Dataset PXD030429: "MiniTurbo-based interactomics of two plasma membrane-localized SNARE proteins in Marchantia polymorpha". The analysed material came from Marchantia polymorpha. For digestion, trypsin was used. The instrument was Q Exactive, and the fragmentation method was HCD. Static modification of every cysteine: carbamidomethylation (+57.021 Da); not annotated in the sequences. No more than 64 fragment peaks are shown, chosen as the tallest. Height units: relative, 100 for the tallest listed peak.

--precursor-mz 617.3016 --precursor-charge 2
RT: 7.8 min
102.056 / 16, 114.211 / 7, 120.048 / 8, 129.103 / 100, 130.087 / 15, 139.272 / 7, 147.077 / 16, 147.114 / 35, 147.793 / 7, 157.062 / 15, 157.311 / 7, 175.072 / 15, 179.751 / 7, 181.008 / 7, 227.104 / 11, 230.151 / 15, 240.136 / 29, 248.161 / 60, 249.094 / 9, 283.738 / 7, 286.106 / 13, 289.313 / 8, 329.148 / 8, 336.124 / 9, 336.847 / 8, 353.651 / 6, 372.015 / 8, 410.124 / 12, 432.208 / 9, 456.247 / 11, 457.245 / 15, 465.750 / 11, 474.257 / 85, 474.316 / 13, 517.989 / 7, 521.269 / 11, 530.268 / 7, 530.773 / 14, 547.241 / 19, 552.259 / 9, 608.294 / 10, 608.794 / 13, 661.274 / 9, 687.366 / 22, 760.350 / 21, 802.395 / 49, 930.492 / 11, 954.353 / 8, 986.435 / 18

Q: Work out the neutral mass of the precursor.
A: 1232.589 Da = 2 × (m/z − 1.00728).

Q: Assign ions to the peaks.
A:
102.056  immonium E
129.103  y(1)-H2O
130.087  y(1)-NH3
147.077  a(2)
147.114  y(1)
157.062  b(2)-H2O
175.072  b(2)
227.104  int. PE
230.151  y(2)-H2O
248.161  y(2)
286.106  b(3)-H2O
329.148  int. DGGV
432.208  b(4)
456.247  y(4)-H2O
465.750  y(9)²⁺
474.257  y(4)
521.269  y(10)-H2O²⁺
530.268  y(10)²⁺
547.241  b(5)
608.294  precursor-H2O²⁺
608.794  precursor-NH3²⁺
661.274  b(7)
687.366  y(7)
760.350  b(8)
802.395  y(8)
930.492  y(9)
986.435  b(10)

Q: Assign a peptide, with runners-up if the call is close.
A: SSEKDGGVPETK, probability 0.99

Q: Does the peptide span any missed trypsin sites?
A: Total missed: 1 (after K4).